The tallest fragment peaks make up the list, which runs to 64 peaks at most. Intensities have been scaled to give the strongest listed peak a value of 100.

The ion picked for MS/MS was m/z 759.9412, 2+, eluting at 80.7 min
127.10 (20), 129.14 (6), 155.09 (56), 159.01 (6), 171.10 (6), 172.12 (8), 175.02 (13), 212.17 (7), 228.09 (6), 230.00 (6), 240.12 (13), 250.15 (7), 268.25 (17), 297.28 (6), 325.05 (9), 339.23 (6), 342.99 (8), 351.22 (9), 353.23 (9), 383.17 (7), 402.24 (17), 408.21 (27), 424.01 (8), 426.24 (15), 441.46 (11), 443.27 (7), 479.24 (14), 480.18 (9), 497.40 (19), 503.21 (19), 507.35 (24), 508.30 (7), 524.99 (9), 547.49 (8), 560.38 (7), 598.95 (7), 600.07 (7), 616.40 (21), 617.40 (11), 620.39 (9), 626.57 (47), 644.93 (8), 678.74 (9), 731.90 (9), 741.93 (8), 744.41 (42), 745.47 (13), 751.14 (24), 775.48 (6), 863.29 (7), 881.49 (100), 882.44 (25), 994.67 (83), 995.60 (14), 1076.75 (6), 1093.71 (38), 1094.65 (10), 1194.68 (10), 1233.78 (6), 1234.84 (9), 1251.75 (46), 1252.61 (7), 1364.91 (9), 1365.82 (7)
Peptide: GPLGTVIHQLTGGLR (99%)
Theoretical neutral mass: 1517.8678 Da | Precursor error: +0.0 ppm | Matched intensity: 79% | Bond coverage: 12 of 14 | Protein: Inosine-5'-monophosphate dehydrogenase (guaB, I7G4D6) | Residues: 503-517 | Order not shown by the fragments: G12-L14
Matched peaks:
m/z 127.10: a(2)
m/z 155.09: b(2)
m/z 175.02: y(1)
m/z 240.12: a(3)
m/z 250.15: b(3)-H2O
m/z 268.25: b(3)
m/z 297.28: a(4)
m/z 325.05: b(4)
m/z 402.24: y(4)
m/z 408.21: b(5)-H2O
m/z 426.24: b(5)
m/z 441.46: y(8)++
m/z 497.40: a(6)
m/z 503.21: y(5)
m/z 507.35: b(6)-H2O
m/z 547.49: y(10)++
m/z 616.40: y(6)
m/z 620.39: b(7)-H2O
m/z 626.57: y(12)++
m/z 731.90: y(14)++
m/z 744.41: y(7)
m/z 745.47: y(7) isotope
m/z 751.14: prec-H2O++
m/z 775.48: b(8)
m/z 881.49: y(8)
m/z 882.44: y(8) isotope
m/z 994.67: y(9)
m/z 995.60: y(9) isotope
m/z 1076.75: y(10)-NH3
m/z 1093.71: y(10)
m/z 1094.65: y(10) isotope
m/z 1194.68: y(11)
m/z 1233.78: y(12)-H2O
m/z 1251.75: y(12)
m/z 1252.61: y(12) isotope
m/z 1364.91: y(13)
m/z 1365.82: y(13) isotope

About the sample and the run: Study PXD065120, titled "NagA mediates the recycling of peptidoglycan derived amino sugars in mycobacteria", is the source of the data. Source organism: Mycolicibacterium smegmatis. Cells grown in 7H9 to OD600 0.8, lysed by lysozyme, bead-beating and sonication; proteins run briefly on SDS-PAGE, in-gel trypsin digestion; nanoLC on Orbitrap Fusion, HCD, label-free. The proteins underwent trypsin digestion. Data acquired on Orbitrap Fusion. Low-resolution MS/MS; allow 0.5 m/z on fragment masses.